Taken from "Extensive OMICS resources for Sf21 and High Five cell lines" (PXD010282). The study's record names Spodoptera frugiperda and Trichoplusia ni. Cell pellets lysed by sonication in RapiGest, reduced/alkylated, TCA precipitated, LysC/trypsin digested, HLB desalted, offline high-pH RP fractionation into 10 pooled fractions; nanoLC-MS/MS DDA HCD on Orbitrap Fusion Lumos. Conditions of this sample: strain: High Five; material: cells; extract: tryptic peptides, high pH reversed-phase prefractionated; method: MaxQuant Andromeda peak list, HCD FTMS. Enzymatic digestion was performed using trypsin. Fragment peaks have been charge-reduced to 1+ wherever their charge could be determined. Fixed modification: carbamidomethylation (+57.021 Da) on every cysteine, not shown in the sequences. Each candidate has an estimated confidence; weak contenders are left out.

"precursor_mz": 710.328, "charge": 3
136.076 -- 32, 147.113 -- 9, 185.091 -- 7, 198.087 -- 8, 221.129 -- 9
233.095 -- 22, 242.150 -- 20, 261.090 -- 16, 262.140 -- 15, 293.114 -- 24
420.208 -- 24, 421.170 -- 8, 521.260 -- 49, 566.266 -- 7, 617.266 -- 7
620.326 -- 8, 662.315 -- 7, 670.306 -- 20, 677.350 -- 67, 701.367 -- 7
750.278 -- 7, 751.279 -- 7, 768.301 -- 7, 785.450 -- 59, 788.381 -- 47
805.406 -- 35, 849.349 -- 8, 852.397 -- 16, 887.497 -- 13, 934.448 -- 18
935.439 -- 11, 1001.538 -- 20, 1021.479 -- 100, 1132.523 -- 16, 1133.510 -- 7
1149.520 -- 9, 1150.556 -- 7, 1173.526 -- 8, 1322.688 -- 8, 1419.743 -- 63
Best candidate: EMYEQSVLQSEQGVTSADK
Assignment confidence: 99%
Alternatives: none in contention
Modifications: none
Elemental formula: C88H141N23O36S
Intensity explained: 64%
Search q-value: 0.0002
Observed mass: 2127.962 Da
Annotated peaks: 147.113 = y1 +K; 262.140 = y2 +D; 420.208 = y4 +SA; 521.260 = y5 +T; 620.326 = y6 +V; 677.350 = y7 +G; 805.406 = y8 +Q; 934.448 = y9 +E; 1021.479 = y10 +S; 261.090 = b2 +EM; 788.381 = y8-NH3; 1132.523 = y11-NH3; 566.266 = y11-H2O++; 750.278 = b6-H2O; 849.349 = b7-H2O; 233.095 = a2; 242.150 = int LQ; 293.114 = int YE; 421.170 = int YEQ; 136.076 = Y immonium